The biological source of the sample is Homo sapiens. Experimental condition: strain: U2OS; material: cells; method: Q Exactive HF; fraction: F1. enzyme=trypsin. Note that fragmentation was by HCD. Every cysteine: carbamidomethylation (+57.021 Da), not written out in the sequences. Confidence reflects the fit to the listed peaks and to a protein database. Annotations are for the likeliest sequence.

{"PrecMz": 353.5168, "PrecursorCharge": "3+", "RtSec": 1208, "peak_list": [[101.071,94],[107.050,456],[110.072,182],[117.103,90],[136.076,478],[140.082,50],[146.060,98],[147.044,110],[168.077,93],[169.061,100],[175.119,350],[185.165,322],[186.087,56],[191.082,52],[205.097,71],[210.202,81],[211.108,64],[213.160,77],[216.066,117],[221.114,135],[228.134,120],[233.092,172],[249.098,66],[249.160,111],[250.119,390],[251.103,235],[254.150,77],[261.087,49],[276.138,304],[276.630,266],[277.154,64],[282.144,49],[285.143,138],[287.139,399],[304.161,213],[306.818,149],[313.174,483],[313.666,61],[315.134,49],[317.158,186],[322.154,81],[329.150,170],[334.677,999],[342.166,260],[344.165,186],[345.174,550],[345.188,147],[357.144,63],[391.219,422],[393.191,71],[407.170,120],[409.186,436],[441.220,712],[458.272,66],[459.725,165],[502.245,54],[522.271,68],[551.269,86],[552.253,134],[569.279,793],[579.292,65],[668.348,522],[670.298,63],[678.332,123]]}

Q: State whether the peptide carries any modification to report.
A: No, there is none to report.

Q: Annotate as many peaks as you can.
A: {"175.119": "y1 +R", "304.161": "y2 +E", "441.220": "y3 +H", "221.114": "y3^2+", "569.279": "y4 +Q", "285.143": "y4^2+", "668.348": "y5 +V", "334.677": "y5^2+", "391.219": "y6^2+ +L", "551.269": "y4-H2O", "552.253": "y4-NH3", "276.138": "y4-H2O^2+", "276.630": "y4-NH3^2+", "261.087": "b2-NH3", "250.119": "a2", "185.165": "internal LV-CO", "213.160": "internal LV", "228.134": "internal VQ", "249.160": "internal YL-CO", "277.154": "internal YL", "101.071": "imm(Q)", "110.072": "imm(H)", "136.076": "imm(Y)"}

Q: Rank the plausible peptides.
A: NYLVQHER (secure, 99%)

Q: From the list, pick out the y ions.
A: y1, y2, y3, y4, y5 and y6.

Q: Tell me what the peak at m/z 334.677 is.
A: What appears at m/z 334.677 is y5^2+, namely the last 5 residues (VQHER), charge 2+.